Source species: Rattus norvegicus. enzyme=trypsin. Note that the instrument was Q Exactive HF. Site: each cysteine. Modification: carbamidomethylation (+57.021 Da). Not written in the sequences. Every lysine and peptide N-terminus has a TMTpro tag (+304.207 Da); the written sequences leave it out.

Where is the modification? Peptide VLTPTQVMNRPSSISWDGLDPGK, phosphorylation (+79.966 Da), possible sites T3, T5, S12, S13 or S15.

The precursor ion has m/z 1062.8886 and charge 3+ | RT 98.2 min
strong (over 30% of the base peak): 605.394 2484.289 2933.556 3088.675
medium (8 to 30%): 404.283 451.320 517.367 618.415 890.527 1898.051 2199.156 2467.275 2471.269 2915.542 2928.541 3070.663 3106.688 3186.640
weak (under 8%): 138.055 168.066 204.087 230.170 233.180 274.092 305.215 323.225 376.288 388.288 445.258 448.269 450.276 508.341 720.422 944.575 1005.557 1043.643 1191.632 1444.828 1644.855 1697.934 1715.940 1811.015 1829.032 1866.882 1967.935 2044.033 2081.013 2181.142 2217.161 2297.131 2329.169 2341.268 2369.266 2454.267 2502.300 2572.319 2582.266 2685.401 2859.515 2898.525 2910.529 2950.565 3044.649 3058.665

The modification resides on S15; written in full, VLTPTQVMNRPSSIS(+79.97)WDGLDPGK. For b13 at 1715.940 and b14 at 1829.032, S15 gives a match and placement on S13 gives none. When tested against b13 at 1715.940 and b14 at 1829.032, the placement at S15 holds and the placement at S12 does not. S15 accounts for b7 at 1043.643, b10 at 1444.828 and b13 at 1715.940, which T5 cannot do.

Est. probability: 90%
Peak annotations: 605.394 -> y3, 2484.289 -> b20-98, 404.283 -> b1, 2199.156 -> b17-98, 618.415 -> b3, 3186.640 -> parent, 890.527 -> y6, 517.367 -> b2, 2471.269 -> y20-98, 451.320 -> y1, 1898.051 -> b15-98, 2685.401 -> y22-98, 305.215 -> tag ion, 1444.828 -> b10, 376.288 -> a1, 720.422 -> y4, 2582.266 -> b20, 2572.319 -> y21-98, 508.341 -> y2, 1043.643 -> b7, 2369.266 -> b19-98, 1715.940 -> b13, 944.575 -> b6, 2297.131 -> b17, 1191.632 -> y8, 1005.557 -> y7, 1829.032 -> b14, 1697.934 -> b13-18, 1811.015 -> b14-18, 1644.855 -> y13-98